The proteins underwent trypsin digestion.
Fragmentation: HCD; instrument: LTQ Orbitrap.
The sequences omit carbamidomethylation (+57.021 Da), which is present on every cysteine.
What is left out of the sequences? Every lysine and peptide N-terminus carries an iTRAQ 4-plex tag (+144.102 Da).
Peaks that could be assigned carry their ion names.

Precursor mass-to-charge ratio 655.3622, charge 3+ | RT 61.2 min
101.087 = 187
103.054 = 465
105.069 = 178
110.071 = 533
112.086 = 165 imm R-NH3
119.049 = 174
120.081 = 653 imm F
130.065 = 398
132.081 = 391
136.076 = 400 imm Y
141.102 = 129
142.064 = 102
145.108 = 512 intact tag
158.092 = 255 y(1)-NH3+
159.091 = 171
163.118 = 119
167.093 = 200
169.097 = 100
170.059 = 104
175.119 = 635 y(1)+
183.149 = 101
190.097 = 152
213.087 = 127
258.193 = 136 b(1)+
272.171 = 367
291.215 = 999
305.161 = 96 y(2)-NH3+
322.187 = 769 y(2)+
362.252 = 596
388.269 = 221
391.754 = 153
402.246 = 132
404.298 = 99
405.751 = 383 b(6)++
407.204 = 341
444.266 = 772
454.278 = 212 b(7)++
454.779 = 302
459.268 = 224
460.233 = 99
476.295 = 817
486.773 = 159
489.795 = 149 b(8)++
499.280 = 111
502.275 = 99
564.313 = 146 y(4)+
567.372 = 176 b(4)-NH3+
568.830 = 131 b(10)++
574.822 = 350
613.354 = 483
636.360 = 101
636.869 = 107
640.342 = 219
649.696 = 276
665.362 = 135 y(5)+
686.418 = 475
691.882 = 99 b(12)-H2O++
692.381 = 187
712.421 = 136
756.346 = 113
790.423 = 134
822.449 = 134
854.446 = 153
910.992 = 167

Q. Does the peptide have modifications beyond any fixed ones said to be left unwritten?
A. The answer is no.

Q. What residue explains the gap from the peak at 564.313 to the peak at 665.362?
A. Delta = 101.049; match: threonine (T) (residue mass 101.048).

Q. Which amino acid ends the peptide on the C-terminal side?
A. Arginine, written R.

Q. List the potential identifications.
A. LVARPEPATGYTLEFR
Confidence: 99%

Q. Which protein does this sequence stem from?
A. Fascin (FSCN1, Q16658), residues 202 to 217.